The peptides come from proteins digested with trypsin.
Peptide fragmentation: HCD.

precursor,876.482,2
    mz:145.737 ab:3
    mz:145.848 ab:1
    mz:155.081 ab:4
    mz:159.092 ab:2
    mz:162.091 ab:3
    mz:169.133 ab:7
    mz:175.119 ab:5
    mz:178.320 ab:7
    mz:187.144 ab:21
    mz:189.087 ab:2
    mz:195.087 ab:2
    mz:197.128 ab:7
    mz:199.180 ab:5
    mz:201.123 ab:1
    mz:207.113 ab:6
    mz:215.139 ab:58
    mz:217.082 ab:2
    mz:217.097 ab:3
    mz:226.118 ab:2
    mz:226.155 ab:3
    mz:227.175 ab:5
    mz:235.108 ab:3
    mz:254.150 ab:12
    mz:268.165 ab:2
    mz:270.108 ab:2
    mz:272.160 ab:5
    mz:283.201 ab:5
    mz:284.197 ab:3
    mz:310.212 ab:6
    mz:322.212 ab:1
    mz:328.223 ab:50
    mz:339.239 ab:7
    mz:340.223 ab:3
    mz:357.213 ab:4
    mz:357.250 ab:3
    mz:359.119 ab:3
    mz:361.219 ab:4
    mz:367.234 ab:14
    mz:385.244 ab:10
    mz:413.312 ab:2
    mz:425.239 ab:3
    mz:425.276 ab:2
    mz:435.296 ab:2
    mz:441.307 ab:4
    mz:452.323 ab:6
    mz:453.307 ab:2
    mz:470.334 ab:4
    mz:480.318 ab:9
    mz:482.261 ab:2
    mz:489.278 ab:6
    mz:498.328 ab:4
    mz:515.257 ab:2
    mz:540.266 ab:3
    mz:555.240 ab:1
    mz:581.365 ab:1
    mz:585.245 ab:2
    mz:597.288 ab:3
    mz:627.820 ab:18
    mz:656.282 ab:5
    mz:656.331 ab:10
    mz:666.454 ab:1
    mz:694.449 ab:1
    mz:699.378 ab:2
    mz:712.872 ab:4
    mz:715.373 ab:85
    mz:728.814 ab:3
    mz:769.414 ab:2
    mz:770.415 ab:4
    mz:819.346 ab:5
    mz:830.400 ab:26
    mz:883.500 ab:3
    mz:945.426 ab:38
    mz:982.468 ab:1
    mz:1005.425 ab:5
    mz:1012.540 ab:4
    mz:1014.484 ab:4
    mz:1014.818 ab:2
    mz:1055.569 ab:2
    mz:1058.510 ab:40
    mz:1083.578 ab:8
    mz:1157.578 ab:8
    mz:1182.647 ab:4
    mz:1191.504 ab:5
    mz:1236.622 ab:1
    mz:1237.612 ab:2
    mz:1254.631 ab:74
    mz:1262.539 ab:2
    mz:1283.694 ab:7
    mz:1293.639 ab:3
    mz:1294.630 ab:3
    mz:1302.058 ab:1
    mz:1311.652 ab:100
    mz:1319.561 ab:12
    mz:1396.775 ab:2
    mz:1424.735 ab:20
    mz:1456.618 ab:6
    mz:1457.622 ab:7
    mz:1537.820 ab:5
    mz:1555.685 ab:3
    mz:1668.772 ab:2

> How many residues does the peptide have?
It contains 16 residues.

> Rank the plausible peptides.
TLLLGPVLDDPEQSVR, high, 99%

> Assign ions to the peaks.
175.119 = y1; 361.219 = y3; 489.278 = y4; 715.373 = y6; 830.400 = y7; 945.426 = y8; 1058.510 = y9; 1157.578 = y10; 1254.631 = y11; 627.820 = y11^2; 1311.652 = y12; 656.331 = y12^2; 1424.735 = y13; 712.872 = y13^2; 1537.820 = y14; 769.414 = y14^2; 215.139 = b2; 328.223 = b3; 441.307 = b4; 498.328 = b5; 694.449 = b7; 1236.622 = y11-18; 1237.612 = y11-17; 1293.639 = y12-18; 1294.630 = y12-17; 197.128 = b2-18; 310.212 = b3-18; 480.318 = b5-18; 187.144 = a2; 413.312 = a4; 470.334 = a5; 666.454 = a7; 155.081 = GP internal; 199.180 = LL-28 internal; 227.175 = LL internal; 254.150 = GPV internal; 268.165 = LGP internal; 284.197 = LLG internal; 367.234 = LGPV internal; 425.239 = PVLD internal; 540.266 = PVLDD internal

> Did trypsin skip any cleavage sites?
No, none.